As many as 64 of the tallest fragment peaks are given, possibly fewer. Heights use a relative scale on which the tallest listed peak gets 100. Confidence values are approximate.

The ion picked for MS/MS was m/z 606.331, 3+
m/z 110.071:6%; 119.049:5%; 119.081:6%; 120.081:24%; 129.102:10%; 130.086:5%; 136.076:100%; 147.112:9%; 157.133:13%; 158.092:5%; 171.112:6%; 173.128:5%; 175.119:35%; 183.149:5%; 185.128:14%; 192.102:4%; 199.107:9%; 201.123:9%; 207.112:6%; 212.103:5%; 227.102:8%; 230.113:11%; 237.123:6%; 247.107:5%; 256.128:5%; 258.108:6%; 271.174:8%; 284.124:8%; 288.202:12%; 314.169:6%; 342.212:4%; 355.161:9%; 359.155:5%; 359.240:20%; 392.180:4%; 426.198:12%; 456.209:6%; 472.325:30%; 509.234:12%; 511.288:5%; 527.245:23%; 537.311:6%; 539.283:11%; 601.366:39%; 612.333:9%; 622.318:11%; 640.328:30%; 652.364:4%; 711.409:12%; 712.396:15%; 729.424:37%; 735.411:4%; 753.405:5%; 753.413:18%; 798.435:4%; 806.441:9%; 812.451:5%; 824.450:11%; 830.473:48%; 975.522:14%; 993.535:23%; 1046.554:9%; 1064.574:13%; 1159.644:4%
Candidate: TPEGAAILAYTQELALR
Confidence in the match: 50%
Close rivals: TPEGAALLAYTQELALR, probability 50%
Mass alone cannot separate the I and L versions.
Fragment ions, taking the likeliest candidate:
136.076 → Imm-Y
157.133 → int. AI-28
158.092 → y1-17
171.112 → a2
175.119 → y1
185.128 → int. AI
199.107 → b2
212.103 → int. TQ-18
227.102 → int. PE
230.113 → int. TQ
258.108 → int. QE
271.174 → y2-17
284.124 → int. PEG
288.202 → y2
314.169 → int. ELA
342.212 → y3-17
355.161 → int. PEGA
359.155 → int. TQE
359.240 → y3
426.198 → int. PEGAA
456.209 → b5
472.325 → y4
509.234 → b6-18
527.245 → b6
539.283 → int. PEGAAI
601.366 → y5
612.333 → a7
622.318 → b7-18
640.328 → b7
711.409 → y6-18
712.396 → y6-17
729.424 → y6
753.413 → b8
806.441 → b9-18
824.450 → b9
830.473 → y7
975.522 → y8-18
993.535 → y8
1046.554 → y9-18
1064.574 → y9
1159.644 → y10-18

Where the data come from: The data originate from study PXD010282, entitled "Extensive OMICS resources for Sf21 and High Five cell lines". Species listed for the study: Spodoptera frugiperda and Trichoplusia ni. Conditions of this sample: strain: Sf21; material: cells; extract: tryptic peptides, high pH reversed-phase prefractionated; method: MaxQuant Andromeda peak list, HCD FTMS. For digestion, trypsin was used. Multiply charged fragments may be listed at their singly charged m/z, since the data were charge-deconvoluted.